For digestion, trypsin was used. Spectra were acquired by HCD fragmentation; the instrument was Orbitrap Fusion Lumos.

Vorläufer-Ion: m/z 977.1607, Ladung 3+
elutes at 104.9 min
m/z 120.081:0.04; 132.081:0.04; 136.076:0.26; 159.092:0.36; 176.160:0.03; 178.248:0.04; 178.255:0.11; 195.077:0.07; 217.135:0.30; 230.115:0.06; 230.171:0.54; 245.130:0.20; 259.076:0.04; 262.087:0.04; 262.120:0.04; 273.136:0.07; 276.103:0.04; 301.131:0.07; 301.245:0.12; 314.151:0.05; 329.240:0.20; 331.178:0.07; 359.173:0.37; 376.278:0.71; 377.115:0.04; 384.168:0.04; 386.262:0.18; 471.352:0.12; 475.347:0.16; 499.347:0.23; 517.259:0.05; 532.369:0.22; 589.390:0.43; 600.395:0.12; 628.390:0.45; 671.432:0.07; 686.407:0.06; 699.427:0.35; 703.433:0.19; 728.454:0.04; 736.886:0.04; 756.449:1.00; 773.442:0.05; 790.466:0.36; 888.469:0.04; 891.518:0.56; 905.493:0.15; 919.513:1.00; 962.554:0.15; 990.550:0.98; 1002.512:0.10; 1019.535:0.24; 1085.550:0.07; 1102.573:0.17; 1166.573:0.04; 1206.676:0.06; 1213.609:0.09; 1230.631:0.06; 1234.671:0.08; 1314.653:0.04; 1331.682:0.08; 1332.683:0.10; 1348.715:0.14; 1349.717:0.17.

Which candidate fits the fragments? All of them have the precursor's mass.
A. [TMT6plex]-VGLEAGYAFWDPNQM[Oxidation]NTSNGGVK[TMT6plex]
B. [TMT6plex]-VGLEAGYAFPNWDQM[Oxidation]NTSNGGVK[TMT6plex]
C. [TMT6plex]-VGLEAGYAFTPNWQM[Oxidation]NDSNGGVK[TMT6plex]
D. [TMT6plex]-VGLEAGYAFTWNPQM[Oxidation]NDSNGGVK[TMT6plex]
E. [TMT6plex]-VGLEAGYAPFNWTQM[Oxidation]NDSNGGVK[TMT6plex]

The answer is E.

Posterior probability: 0.99
Explained peaks:
120.081 imm F
136.076 imm Y
159.092 imm W
217.135 int(PF-CO)
230.115 int(TQ)
230.171 cleaved tag
245.130 int(PF)
262.087 int(M[Oxidation]N)
262.120 int(FN)
273.136 int(NW-CO)
276.103 int(QM[Oxidation])
301.131 int(NW)
301.245 a1+
329.240 b1+
359.173 int(PFN)
376.278 y1+
377.115 int(M[Oxidation]ND)
386.262 b2+
471.352 a3+
475.347 y2+
499.347 b3+
532.369 y3+
589.390 y4+
600.395 a4+
628.390 b4+
671.432 a5+
686.407 y5-NH3+
699.427 b5+
703.433 y5+
728.454 a6+
756.449 b6+
773.442 y6-NH3+
790.466 y6+
888.469 y7-NH3+
891.518 a7+
905.493 y7+
919.513 b7+
962.554 a8+
990.550 b8+
1002.512 y8-NH3+
1019.535 y8+
1102.573 y9-CH4SO+
1166.573 y9+
1206.676 a10+
1230.631 y10-CH4SO+
1234.671 b10+
1331.682 b11-NH3+
1332.683 b11-NH3+ M+1
1348.715 b11+
1349.717 b11+ M+1